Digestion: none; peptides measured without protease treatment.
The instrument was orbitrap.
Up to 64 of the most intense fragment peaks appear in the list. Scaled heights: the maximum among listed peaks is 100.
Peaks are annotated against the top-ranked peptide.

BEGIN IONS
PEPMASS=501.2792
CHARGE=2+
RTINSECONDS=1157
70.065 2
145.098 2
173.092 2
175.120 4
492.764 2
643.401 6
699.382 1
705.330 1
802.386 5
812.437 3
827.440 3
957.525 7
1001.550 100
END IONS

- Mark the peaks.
  145.10: a2 | 173.09: b2 | 175.12: y1 | 492.76: precursor-NH3^2+ | 643.40: y5 | 699.38: b7 | 812.44: y7-NH3 | 827.44: b8 | 1001.55: precursor

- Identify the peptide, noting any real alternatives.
  TAADRAIQR
Assignment confidence: 99%